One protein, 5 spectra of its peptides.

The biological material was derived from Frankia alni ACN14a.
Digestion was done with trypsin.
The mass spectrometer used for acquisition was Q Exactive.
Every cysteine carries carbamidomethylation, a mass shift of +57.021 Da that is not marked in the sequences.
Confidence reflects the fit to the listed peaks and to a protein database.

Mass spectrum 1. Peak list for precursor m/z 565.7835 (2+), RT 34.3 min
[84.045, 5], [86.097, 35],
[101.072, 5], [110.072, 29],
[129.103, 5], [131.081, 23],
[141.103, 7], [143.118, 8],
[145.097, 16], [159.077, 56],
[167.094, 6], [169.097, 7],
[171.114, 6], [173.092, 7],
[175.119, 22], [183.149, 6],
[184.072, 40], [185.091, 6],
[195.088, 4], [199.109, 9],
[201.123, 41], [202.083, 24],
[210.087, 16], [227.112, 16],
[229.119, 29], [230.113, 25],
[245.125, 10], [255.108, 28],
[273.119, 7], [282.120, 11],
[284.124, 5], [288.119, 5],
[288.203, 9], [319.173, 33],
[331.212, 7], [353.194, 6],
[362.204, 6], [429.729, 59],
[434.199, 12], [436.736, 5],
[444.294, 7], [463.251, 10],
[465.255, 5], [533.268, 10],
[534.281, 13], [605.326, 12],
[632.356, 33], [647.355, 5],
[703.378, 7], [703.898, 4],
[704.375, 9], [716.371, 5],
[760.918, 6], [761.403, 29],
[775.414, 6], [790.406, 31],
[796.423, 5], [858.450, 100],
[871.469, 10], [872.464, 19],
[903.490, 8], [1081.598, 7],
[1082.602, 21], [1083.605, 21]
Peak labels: y_1 at 175.12, y_3 at 331.21, y_4 at 444.29, y_6 at 632.36, y_7 at 761.40, y_8 at 858.45, y_8 2+ at 429.73, b_3 at 202.08, b_4 at 273.12, b_3-H2O at 184.07, b_4-H2O at 255.11, a_4 at 245.13, int PEG at 284.12, imm E-H2O at 84.05, imm L/I at 86.10
Plausible peptides:
1. GGSAPEGMLGVR, probability 99%
Looks chimeric with: TGAVSGHPLPAGLVDGSR/3 at m/z 564.30, with b_2 at 159.08, b_3 at 230.11, y_3 at 319.17, y_4 at 434.20, y_5 at 533.27, y_7 at 703.38, y_9 at 871.47, y_11 at 1081.60

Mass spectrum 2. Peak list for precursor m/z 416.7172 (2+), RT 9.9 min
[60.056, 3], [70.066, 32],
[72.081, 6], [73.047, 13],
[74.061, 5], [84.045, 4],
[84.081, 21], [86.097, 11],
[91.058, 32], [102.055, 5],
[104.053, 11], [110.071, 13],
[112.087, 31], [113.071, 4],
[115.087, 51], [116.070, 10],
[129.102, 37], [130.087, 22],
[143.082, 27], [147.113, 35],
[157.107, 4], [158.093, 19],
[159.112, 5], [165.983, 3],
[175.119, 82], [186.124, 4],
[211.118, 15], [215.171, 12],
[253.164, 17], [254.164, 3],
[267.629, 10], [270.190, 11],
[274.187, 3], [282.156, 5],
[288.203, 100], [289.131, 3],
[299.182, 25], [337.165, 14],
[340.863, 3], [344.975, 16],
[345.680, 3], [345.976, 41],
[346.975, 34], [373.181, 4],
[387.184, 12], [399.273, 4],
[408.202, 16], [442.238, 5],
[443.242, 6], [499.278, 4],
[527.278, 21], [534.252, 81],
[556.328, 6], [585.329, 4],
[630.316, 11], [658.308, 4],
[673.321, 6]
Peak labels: y_1 at 175.12, y_4 at 534.25, y_4 2+ at 267.63, y_5 2+ at 345.68, b_2 at 143.08, b_3 at 299.18, b_5 at 527.28, b_6 at 658.31, y_1-H2O at 157.11, y_1-NH3 at 158.09, y_2-NH3 at 289.13, y_5-NH3 at 673.32, y_5-NH3 2+ at 337.17, b_3-NH3 at 282.16, a_2 at 115.09, a_5 at 499.28, p-NH3 2+ at 408.20, imm P at 70.07, imm M at 104.05, imm R-NH3 at 112.09
Plausible peptides:
1. AARPMMR, probability 85%
2. other, probability 15%

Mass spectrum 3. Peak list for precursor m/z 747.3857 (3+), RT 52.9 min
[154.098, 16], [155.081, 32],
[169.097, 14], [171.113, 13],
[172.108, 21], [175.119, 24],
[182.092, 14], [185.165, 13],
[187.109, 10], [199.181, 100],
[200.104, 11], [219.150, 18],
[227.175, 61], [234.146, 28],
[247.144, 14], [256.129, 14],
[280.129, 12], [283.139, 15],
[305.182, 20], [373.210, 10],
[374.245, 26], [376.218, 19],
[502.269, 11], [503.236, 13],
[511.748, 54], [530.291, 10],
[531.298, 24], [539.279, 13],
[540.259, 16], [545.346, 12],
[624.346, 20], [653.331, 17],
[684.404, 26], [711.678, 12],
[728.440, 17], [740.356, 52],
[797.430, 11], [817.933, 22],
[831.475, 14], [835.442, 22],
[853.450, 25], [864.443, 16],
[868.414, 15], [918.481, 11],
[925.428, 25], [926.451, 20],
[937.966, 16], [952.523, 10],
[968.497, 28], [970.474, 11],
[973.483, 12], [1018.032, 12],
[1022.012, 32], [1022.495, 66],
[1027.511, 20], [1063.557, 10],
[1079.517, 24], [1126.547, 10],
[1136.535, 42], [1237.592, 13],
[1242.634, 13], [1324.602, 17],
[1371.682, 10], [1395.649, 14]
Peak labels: y_2 at 234.15, y_3 at 305.18, y_4 at 376.22, y_5 at 539.28, y_6 at 653.33, y_7 at 740.36, y_8 at 868.41, y_9 at 925.43, y_10 at 1022.50, y_10 2+ at 511.75, y_11 at 1079.52, y_11 2+ at 540.26, y_12 at 1136.54, y_13 at 1237.59, y_14 at 1324.60, y_15 at 1395.65, b_2 at 227.18, b_3 at 374.25, y_10-NH3 2+ at 503.24, b_7-H2O at 728.44, a_2 at 199.18, int GP at 155.08, int VS-H2O at 169.10, int VA at 171.11, int VS at 187.11, int FV-CO at 219.15, int FV at 247.14, int PGQ at 283.14, int VSSV at 373.21
Plausible peptides:
1. LIFVSSVVASTGGPGQSNYAASK, probability 90%

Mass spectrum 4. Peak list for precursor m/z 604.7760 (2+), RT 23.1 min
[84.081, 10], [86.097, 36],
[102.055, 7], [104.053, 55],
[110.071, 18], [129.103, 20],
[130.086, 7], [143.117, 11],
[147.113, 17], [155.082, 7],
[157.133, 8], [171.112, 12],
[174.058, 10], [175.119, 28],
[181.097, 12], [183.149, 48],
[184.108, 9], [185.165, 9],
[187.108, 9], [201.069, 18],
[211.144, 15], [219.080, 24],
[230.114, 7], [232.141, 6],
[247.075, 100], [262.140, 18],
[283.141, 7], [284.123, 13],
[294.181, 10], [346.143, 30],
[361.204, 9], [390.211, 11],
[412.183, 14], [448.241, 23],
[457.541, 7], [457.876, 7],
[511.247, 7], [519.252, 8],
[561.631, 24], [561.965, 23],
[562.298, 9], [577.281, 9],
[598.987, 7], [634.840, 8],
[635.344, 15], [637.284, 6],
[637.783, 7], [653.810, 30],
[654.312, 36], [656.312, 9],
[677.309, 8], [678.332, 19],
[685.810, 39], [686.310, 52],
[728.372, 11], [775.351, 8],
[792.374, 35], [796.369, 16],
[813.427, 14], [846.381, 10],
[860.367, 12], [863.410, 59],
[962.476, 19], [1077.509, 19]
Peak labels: y_1 at 147.11, y_2 at 262.14, y_3 at 361.20, y_4 at 448.24, y_5 at 577.28, y_6 at 678.33, y_7 at 792.37, y_8 at 863.41, y_9 at 962.48, y_10 at 1077.51, b_2 at 247.08, b_3 at 346.14, y_1-H2O at 129.10, y_1-NH3 at 130.09, y_7-NH3 at 775.35, y_8-NH3 at 846.38, a_2 at 219.08, imm K-NH3 at 84.08, imm E at 102.06, imm M at 104.05
Plausible peptides:
1. MDVANTESVDK, probability 99%

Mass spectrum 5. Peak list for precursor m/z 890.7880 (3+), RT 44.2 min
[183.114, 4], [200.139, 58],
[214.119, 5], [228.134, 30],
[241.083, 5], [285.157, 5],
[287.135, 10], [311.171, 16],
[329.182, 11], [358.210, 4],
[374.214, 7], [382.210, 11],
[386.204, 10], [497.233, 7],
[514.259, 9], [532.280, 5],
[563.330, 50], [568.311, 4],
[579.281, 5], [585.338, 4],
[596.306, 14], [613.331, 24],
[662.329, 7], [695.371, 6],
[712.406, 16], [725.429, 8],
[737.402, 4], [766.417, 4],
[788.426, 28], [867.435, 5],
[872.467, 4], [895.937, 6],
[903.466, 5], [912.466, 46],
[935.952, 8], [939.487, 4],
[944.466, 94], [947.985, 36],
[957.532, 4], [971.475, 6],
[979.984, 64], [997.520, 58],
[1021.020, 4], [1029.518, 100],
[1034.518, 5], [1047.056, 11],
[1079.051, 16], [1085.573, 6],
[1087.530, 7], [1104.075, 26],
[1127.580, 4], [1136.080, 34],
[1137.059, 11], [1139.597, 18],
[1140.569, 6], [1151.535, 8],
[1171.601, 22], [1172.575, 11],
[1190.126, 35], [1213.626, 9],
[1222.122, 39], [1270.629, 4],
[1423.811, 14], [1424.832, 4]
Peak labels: y_3 at 374.21, y_7 at 788.43, y_10 at 1151.54, y_15 2+ at 867.44, y_16 2+ at 895.94, y_17 2+ at 944.47, y_18 2+ at 979.98, y_19 2+ at 1029.52, y_20 2+ at 1079.05, y_21 2+ at 1136.08, y_22 2+ at 1171.60, y_23 2+ at 1222.12, b_2 at 228.13, b_3 at 329.18, b_5 at 514.26, b_6 at 613.33, b_7 at 712.41, y_7-NH3 2+ at 386.20, y_17-CH4SO 2+ at 912.47, y_17-NH3 2+ at 935.95, y_18-CH4SO 2+ at 947.99, y_18-NH3 2+ at 971.48, y_19-CH4SO 2+ at 997.52, y_20-CH4SO 2+ at 1047.06, y_21-CH4SO 2+ at 1104.08, y_22-CH4SO 2+ at 1139.60, b_3-H2O at 311.17, b_4-H2O at 382.21, b_5-NH3 at 497.23, b_6-NH3 at 596.31, b_7-NH3 at 695.37, b_8-NH3 at 766.42, b_22-NH3 2+ at 1140.57, a_2 at 200.14, a_6 at 585.34, int NV at 214.12, int ANV at 285.16, int TAN at 287.14
Plausible peptides:
1. NITANVVAPGPIRTDM(+15.99)TDALTEAQR, probability 99%

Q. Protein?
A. 3-oxoacyl-[acyl-carrier-protein] reductase (fabG, Q0RH73).

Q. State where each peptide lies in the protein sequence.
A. GGSAPEGMLGVR (39-50), MDVANTESVDK (51-61), AARPMMR (114-120), LIFVSSVVASTGGPGQSNYAASK (126-148), NITANVVAPGPIRTDMTDALTEAQR (166-190).

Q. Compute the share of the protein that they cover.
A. Residues covered: 78; residues in the protein: 238; coverage: 33%.